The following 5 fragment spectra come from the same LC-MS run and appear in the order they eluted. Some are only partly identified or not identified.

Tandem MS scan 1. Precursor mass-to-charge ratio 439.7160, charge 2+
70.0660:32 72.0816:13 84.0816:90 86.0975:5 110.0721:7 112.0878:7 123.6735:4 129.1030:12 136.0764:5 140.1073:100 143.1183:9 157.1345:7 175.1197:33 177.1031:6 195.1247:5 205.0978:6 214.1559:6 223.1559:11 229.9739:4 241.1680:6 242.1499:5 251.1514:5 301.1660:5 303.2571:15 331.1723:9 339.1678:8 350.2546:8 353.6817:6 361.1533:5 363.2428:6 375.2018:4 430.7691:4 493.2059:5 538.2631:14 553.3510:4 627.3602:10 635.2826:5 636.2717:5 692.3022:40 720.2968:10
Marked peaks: none made
Proposed sequence: no confident match
Observed mass: 877.417 Da

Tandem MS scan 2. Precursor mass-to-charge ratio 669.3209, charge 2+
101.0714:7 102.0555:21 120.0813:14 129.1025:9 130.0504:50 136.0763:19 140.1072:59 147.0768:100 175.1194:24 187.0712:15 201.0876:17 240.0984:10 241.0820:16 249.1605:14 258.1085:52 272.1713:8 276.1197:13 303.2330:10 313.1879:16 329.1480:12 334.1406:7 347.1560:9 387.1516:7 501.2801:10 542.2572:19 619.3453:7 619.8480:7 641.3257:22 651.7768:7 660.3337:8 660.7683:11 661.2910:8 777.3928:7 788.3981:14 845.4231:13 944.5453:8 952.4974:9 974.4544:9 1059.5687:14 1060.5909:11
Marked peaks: none made
Proposed sequence: no confident match
Observed mass: 1336.627 Da

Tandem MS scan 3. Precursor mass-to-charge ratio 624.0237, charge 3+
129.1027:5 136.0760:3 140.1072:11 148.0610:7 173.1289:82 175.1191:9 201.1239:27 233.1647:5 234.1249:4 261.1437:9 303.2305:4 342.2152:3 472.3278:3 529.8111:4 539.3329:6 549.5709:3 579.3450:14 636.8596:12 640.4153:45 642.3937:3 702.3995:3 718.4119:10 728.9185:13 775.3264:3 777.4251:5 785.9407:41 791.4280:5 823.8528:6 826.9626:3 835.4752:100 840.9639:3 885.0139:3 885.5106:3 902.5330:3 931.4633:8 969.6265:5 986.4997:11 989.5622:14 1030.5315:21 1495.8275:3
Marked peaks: none made
Proposed sequence: no peptide assigned
Observed mass: 1869.049 Da

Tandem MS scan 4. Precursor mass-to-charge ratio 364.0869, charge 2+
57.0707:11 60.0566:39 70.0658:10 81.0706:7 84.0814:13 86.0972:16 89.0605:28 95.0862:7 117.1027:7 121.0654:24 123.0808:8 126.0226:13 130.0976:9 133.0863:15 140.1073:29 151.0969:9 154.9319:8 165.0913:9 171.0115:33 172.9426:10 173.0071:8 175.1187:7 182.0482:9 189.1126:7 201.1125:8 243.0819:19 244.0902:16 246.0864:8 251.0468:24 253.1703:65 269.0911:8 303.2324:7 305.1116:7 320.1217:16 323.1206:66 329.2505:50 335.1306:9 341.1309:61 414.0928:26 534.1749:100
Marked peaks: none made
Proposed sequence: unknown
Observed mass: 726.159 Da

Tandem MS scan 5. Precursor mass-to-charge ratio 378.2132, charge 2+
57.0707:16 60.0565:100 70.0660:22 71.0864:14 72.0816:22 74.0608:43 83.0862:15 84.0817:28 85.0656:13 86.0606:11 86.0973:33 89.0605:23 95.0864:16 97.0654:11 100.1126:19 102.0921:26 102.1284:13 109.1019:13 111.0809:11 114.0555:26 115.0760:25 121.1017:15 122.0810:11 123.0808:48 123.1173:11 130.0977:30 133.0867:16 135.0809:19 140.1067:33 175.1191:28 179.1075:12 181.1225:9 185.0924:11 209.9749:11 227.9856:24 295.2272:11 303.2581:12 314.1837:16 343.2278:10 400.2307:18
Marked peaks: none made
Proposed sequence: unidentified
Observed mass: 754.412 Da

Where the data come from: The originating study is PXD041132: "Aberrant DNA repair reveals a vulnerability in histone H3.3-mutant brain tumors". The sample originates from Homo sapiens. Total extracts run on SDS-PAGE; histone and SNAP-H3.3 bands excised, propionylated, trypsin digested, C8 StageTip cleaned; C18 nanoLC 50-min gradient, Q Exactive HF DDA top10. Sample conditions: strain: U2OS; material: cells (histone gel bands from total extract). Proteins were subjected to digestion with trypsin. Instrument: Q Exactive HF; fragmentation: HCD.